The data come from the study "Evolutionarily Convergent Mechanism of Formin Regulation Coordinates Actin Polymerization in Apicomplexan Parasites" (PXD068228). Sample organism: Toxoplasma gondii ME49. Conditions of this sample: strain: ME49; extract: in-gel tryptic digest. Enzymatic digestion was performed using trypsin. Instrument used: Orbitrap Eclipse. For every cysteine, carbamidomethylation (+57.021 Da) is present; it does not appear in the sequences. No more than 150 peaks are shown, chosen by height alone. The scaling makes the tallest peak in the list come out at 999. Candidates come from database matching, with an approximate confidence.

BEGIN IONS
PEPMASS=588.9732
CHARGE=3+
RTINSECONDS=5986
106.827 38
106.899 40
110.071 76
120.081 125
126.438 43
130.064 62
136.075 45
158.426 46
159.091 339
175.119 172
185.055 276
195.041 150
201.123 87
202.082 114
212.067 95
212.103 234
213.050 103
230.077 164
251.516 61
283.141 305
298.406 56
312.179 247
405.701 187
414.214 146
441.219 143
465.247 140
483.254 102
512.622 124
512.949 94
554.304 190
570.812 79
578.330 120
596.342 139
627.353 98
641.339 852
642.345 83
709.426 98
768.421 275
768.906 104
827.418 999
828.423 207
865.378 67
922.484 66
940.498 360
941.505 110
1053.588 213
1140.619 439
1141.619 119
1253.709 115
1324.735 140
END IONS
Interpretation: DNPNALSLLWSLEHR
Probability correct: 99%
Also possible: none close
Modifications: none
Molecular formula: C78H121N23O24
Calculated monoisotopic mass: 1763.8955 Da
Precursor mass error: +1.3 ppm
Intensity explained: 81%
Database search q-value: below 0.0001
Protein: EF-hand domain-containing protein (TGME49_230350, A0A125YWX8)
Position in protein: 600-614
Protein's organism: Toxoplasma gondii
Measured neutral mass: 1763.898 Da
Residues whose order the peaks leave open: D1-N2, P3-N4
Peak identities: imm H (110.071); imm W (159.091); y1 (175.119); internal LS (201.123); a2 (202.082); b2-H2O (212.067); internal NP (212.103); b2-NH3 (213.050); b2 (230.077); internal PNA (283.141); y2 (312.179); y6-NH3^2 (405.701); y6^2 (414.214); y3 (441.219); internal PNALS (483.254); y4 (554.304); y9^2 (570.812); internal PNALSL (596.342); y10^2 (627.353); y5 (641.339); y5 M+1 (642.345); y13^2 (768.421); y6 (827.418); y6 M+1 (828.423); y7-H2O (922.484); y7 (940.498); y7 M+1 (941.505); y8 (1053.588); y9 (1140.619); y9 M+1 (1141.619); y10 (1253.709); y11 (1324.735)